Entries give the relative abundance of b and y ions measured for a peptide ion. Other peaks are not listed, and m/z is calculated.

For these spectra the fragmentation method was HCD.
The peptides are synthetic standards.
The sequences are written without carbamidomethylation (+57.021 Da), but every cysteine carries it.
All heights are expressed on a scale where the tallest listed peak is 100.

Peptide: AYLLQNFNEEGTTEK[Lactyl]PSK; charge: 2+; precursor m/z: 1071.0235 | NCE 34
147.113: 19.9 y1
234.145: 17.2 y2
235.108: 100.0 b2
331.198: 86.1 y3
348.192: 70.4 b3
531.314: 38.7 y4
761.404: 12.7 y6
919.473: 17.6 y8
1048.516: 16.1 y9
1177.558: 8.7 y10
1291.601: 16.1 y11
1438.670: 15.9 y12
1552.713: 13.3 y13

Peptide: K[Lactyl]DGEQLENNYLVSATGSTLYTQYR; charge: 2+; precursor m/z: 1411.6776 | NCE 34
175.119: 20.2 y1
316.150: 14.8 b2
338.182: 9.9 y2
373.172: 8.2 b3
466.241: 9.7 y3
502.214: 13.2 b4
567.289: 24.8 y4
630.273: 16.6 b5
730.352: 23.4 y5
743.357: 6.3 b6
843.436: 6.7 y6
872.400: 7.5 b7
944.484: 9.3 y7
1088.537: 26.7 y9
1189.585: 30.7 y10
1260.622: 23.3 y11
1263.549: 7.9 b10
1347.654: 100.0 y12
1446.722: 42.0 y13
1559.806: 30.1 y14
1722.870: 10.0 y15
1836.913: 13.4 y16

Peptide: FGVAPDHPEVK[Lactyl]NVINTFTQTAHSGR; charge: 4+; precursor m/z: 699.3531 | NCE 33
175.119: 32.0 y1
205.097: 81.8 b2
232.140: 9.8 y2
304.166: 58.1 b3
319.172: 30.4 y3
375.203: 10.5 b4
429.215: 14.5 y8++
456.231: 38.1 y4
502.749: 15.8 y9++
527.268: 31.8 y5
553.273: 17.9 y10++
610.294: 27.7 y11++
628.316: 48.3 y6
666.836: 17.6 y12++
682.336: 13.3 b12++
724.341: 10.8 b7
731.870: 6.2 b13++
756.375: 56.2 y7
773.392: 12.5 y14++
807.403: 13.0 y21+++
831.082: 5.4 y22+++
857.422: 98.4 y8
864.105: 6.6 y23+++
1004.491: 67.0 y9
1036.032: 20.9 y18++
1049.505: 9.4 b10
1105.538: 42.0 y10
1210.601: 12.5 y21++
1219.581: 100.0 y11
1332.666: 27.0 y12
1462.733: 7.1 b13

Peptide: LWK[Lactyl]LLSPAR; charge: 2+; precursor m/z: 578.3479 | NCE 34
175.119: 11.7 y1
300.171: 15.8 b2
343.209: 12.5 y3
428.766: 3.5 y7++
430.241: 34.1 y4
500.287: 26.4 b3
521.806: 4.1 y8++
543.325: 54.4 y5
613.371: 3.7 b4
656.409: 83.9 y6
726.455: 0.9 b5
856.525: 100.0 y7
1042.604: 6.4 y8